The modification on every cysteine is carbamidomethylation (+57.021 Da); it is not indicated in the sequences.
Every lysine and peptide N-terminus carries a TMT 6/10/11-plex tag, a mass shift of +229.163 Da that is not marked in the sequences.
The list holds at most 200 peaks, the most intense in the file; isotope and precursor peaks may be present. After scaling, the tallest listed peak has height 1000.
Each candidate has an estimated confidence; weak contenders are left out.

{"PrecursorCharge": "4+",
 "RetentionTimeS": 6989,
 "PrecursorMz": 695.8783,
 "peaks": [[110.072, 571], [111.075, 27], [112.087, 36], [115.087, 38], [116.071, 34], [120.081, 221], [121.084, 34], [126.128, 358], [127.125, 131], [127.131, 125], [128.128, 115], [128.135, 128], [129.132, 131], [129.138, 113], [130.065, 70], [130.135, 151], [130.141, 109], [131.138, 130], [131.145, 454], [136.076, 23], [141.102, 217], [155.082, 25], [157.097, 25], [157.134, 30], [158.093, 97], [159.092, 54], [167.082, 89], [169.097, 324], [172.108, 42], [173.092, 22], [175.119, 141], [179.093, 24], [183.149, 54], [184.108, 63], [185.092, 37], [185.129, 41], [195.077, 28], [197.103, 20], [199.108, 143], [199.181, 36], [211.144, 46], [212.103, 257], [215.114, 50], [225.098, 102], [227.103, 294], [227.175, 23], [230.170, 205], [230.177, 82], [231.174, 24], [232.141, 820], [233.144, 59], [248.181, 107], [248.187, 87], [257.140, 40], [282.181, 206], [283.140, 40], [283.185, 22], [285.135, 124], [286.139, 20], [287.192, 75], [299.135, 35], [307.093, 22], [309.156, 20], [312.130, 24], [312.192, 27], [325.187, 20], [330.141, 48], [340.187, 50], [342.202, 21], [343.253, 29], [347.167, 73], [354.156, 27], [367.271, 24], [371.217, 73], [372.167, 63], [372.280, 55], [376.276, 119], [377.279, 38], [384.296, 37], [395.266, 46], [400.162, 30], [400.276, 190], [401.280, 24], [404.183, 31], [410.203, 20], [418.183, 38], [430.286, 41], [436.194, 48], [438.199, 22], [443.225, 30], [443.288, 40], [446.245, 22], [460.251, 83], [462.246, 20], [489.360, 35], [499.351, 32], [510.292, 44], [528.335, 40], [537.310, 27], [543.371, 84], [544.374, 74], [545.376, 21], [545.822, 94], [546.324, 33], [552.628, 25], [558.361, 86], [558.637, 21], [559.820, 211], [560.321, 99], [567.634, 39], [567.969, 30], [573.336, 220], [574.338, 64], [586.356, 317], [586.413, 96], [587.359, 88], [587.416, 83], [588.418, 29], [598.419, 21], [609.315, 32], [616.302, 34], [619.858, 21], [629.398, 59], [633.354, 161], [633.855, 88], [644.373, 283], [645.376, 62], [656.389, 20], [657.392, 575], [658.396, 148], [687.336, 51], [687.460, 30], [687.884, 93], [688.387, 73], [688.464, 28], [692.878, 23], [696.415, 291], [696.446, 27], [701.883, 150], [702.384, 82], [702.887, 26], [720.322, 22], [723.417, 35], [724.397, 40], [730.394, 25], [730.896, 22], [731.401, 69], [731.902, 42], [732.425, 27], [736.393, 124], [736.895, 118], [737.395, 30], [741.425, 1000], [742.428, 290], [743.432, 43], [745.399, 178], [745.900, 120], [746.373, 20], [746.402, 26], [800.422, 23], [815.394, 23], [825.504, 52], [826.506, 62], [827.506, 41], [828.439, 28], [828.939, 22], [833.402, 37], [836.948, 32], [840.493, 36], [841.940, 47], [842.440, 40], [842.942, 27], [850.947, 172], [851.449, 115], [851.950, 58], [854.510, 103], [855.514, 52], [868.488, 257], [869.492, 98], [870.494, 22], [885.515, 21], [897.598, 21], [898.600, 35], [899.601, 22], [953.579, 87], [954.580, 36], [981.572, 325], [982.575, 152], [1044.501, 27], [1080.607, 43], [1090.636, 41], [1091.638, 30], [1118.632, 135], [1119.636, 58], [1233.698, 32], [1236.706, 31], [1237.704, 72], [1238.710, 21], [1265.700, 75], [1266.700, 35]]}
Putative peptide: GLWAPNLHFHSPNPEIPALLDGR
Posterior probability: 0.99
Modified residues: only the fixed ones
Calculated monoisotopic mass: 2779.4761 Da
Mass error: +2.9 ppm
Share of listed intensity explained: 82%
Bond coverage: 19 of 22
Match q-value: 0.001
Protein: Fatty acid synthase (FASN, P49327)
Observed mass: 2779.484 Da
Peptide ends: one end was not made by the enzyme
Annotated peaks:
741.425 y7
232.141 y2
657.392 b4
110.072 imm. H
131.145 reporter
126.128 reporter
981.572 b7
169.097 int AP
586.356 b3
227.103 int PE
742.428 y7 13C
644.373 y6
868.488 b6
212.103 int PN
120.081 imm. F
573.336 y5
141.102 int AP-28
559.820 b8^2+
282.181 int IPA
230.170 cleaved tag
400.276 b2
745.399 b11^2+
850.947 b13^2+
633.354 b9^2+
982.575 b7 13C
130.135 reporter
701.883 b10^2+
658.396 b4 13C
199.108 int PE-28
175.119 y1
1118.632 b8
127.125 reporter
129.132 reporter
131.138 reporter
128.135 reporter
127.131 reporter
285.135 int HF
736.393 b11-18^2+
745.900 b11^2+ 13C
736.895 b11-18^2+ 13C
851.449 b13^2+ 13C
128.128 reporter
129.138 reporter
130.141 reporter
854.510 y8
225.098 int HS
560.321 b8^2+ 13C
869.492 b6 13C
158.093 y1-17
167.082 int SP-18
633.855 b9^2+ 13C
587.359 b3 13C
953.579 a7
558.361 a3
460.251 y4
702.384 b10^2+ 13C
287.192 b1
1265.700 b9
371.217 y7^2+
347.167 y3
1237.704 a9
574.338 y5 13C
372.167 int FHS
184.108 int PN-28
645.376 y6 13C
629.398 a4
233.144 y2 13C
1119.636 b8 13C
851.950 b13^2+ 13C2
372.280 a2
159.092 imm. W
183.149 int IP-28
855.514 y8 13C
215.114 y2-17
340.187 int PEI
330.141 y3-17
436.194 int HSPN
841.940 b13-18^2+
211.144 int IP
395.266 int IPAL
510.292 int PALLD
743.432 y7 13C2
1080.607 y10
1090.636 a8
185.129 int AL
283.140 int APN
724.397 y7-17
842.440 b13-18^2+ 13C
257.140 int HF-28
567.634 b13^3+
185.092 int SP
840.493 a6
112.087 imm. R-17
199.181 int LL-28
954.580 a7 13C
1266.700 b9 13C
299.135 int SPN
723.417 y7-18
121.084 imm. F 13C
609.315 int PNLHF
1091.638 a8 13C
157.134 int AL-28
443.225 y4-17
567.969 b13^3+ 13C
737.395 b11-18^2+ 13C2
111.075 imm. H 13C
354.156 int FHS-18
842.942 b13-18^2+ 13C2
702.887 b10^2+ 13C2
746.402 b11^2+ 13C2
157.097 int SP-28
231.174 cleaved tag 13C
401.280 b2 13C
227.175 int LL
692.878 b10-18^2+
870.494 b6 13C2
438.199 int PNPE
283.185 int IPA 13C
342.202 int LLD
1238.710 a9 13C
325.187 int PNL
286.139 int LDG
309.156 int PNP
197.103 int HS-28
462.246 int PNLH
746.373 int PNLHFH

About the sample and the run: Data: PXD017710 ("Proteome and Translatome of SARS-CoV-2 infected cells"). The sample was taken from Homo sapiens. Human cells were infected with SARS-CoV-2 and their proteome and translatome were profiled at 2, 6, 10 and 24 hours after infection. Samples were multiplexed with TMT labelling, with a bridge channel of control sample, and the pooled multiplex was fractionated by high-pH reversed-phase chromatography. The sample: run type: fraction series; material: cells; fraction: 8. Digestion was done with trypsin. Peptides were fragmented with HCD and the spectra were recorded on Q Exactive HF.